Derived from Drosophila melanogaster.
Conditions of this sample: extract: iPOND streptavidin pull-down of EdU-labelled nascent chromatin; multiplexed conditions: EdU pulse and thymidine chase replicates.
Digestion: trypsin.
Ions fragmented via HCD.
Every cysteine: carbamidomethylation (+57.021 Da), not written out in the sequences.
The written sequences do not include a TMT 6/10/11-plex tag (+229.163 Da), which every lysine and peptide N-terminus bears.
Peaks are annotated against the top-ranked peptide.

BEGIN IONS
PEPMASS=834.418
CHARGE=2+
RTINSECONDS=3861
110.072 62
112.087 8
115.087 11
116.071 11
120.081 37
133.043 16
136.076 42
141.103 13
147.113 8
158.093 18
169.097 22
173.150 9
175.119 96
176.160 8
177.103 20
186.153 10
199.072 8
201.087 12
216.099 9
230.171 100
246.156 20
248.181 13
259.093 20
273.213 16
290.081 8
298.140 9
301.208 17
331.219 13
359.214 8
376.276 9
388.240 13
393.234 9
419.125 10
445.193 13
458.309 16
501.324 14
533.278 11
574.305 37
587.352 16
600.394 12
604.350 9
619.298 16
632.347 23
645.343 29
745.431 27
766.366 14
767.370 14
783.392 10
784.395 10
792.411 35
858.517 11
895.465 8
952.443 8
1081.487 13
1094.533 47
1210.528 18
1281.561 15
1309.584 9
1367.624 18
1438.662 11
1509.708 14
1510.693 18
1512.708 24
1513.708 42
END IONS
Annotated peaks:
ion	m/z
y1	175.119
y4	458.309
y5	587.352
y9	1094.533
y12	1367.624
b1	301.208
b2	388.240
b4	574.305
b5	645.343
b6	792.411
b7	952.443
b8	1081.487
b9	1210.528
b10	1281.561
y1-NH3	158.093
a1	273.213
internal CEE	419.125
immonium R-NH3	112.087
immonium F	120.081
immonium C(cam)	133.043
tag ion	230.171
Sequence: ASADAFCEEAIVR
Confidence: 99%
Modifications: only the fixed ones
Intensity explained: 47%
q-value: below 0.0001
Protein match: Deoxyribodipyrimidine photo-lyase (phr, Q24443)
Organism: Drosophila melanogaster
Order not shown by the fragments: A3-D4, I11-V12